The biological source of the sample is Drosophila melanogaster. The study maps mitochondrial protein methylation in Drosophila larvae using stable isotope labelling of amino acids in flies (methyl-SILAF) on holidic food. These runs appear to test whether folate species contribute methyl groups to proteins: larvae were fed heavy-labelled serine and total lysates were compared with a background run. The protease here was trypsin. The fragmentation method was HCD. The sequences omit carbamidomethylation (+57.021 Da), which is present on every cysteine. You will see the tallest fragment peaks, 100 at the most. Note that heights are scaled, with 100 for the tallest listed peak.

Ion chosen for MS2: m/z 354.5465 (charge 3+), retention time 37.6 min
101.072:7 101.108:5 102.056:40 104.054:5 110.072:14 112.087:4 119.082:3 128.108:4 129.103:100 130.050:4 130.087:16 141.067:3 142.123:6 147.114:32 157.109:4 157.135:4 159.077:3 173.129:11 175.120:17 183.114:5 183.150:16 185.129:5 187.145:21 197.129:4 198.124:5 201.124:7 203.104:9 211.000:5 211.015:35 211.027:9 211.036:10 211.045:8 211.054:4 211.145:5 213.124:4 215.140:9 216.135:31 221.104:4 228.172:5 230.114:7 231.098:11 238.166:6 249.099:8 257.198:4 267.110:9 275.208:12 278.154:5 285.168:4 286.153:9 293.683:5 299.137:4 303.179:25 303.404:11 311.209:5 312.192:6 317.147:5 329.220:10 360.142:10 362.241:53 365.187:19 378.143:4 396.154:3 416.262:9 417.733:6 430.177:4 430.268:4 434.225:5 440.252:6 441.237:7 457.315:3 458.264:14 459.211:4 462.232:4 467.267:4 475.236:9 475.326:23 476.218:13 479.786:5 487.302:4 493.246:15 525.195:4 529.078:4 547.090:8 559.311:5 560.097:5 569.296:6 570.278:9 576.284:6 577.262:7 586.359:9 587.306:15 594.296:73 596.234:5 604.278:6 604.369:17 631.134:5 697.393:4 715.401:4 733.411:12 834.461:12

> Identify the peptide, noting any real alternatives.
* KVTEELSKK: 0.99

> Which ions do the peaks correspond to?
129.103: y1-H2O
362.241: y3
102.056: imm. E
147.114: y1
475.326: y4
604.369: y5
130.087: y1-NH3
587.306: b5
458.264: b4
834.461: y7
275.208: y2
733.411: y6
329.220: b3
360.142: TEE internal
570.278: b5-NH3
586.359: y5-H2O
441.237: b4-NH3
440.252: b4-H2O
417.733: y7^2
569.296: b5-H2O
238.166: y4^2
312.192: b3-NH3
101.108: a1
228.172: b2
311.209: b3-H2O
559.311: a5
293.683: y5-H2O^2
211.145: b2-NH3
715.401: y6-H2O
257.198: y2-H2O
430.268: a4
459.211: VTEE internal
467.267: y8^2
457.315: y4-H2O

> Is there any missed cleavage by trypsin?
Uncut after K1 and K8; total 2.

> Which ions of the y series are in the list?
y1, y2, y3, y4, y5, y6, y7 and y8.

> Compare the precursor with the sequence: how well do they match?
The computed m/z is 354.5449; the error is therefore +4.6 ppm.